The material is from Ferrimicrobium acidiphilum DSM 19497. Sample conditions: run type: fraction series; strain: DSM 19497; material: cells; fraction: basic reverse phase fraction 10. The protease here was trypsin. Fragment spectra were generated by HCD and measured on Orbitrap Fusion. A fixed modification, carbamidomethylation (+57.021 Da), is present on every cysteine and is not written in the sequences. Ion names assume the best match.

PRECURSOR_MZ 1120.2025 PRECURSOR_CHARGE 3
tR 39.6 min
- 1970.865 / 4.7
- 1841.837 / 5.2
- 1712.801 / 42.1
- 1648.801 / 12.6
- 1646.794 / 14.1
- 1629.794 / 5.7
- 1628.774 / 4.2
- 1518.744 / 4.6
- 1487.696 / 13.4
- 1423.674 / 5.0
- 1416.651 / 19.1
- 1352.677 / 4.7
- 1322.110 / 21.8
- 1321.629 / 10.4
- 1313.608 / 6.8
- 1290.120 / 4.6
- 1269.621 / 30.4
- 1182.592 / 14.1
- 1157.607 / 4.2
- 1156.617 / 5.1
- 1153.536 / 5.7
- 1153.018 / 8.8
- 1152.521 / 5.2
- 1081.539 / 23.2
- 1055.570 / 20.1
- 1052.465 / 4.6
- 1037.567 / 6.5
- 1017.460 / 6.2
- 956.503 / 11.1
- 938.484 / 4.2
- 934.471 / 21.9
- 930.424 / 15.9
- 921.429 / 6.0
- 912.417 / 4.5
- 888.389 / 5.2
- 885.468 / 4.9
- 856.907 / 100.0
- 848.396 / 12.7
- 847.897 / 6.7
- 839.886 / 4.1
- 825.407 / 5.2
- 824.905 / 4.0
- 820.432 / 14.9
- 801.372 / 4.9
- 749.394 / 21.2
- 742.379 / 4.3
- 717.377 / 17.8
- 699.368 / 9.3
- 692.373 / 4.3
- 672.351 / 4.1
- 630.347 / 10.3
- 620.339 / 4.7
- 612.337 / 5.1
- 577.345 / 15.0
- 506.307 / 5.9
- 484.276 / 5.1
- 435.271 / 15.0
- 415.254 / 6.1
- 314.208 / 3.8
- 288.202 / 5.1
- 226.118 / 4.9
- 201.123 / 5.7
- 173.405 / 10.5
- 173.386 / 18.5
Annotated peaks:
* 288.202 = y2
* 435.271 = y3
* 506.307 = y4
* 577.345 = y5
* 692.373 = y6
* 749.394 = y7
* 820.432 = y8
* 934.471 = y9
* 1081.539 = y10
* 1182.592 = y11
* 1269.621 = y12
* 1416.651 = y13
* 1487.696 = y14
* 1712.801 = y16
* 856.907 = y16++
* 1841.837 = y17
* 921.429 = y17++
* 1152.521 = y21++
* 201.123 = b2
* 314.208 = b3
* 415.254 = b4
* 630.347 = b7
* 717.377 = b8
* 885.468 = b10
* 956.503 = b11
* 1055.570 = b12
* 1156.617 = b13
* 1646.794 = b17
* 1648.801 = y16-CH4SO
* 824.905 = y16-CH4SO++
* 847.897 = y16-H2O++
* 848.396 = y16-NH3++
* 912.417 = y17-H2O++
* 484.276 = b5-H2O
* 612.337 = b7-H2O
* 699.368 = b8-H2O
* 938.484 = b11-H2O
* 1037.567 = b12-H2O
* 1628.774 = b17-H2O
* 226.118 = int. PQ
* 825.407 = y16-CH4SO++ isotope
* 1153.018 = y21++ isotope
Shortlist:
1. SLITSGASPAAVTTMEEPQAM(+15.99)STFNAGDAAFLR	99%
Mods: oxidation on M21
Calculated mass: 3357.5857 Da
Intensity explained: 77%
From protein: Putative ABC transporter-binding protein (FEAC_27220, A0A0D8FQH5)
Taxon: Ferrimicrobium acidiphilum
Observed mass: 3357.586 Da
Order not shown by the fragments: S1-L2, S5-A7, P9-A10, T14-E16, P18-Q19, L32-R33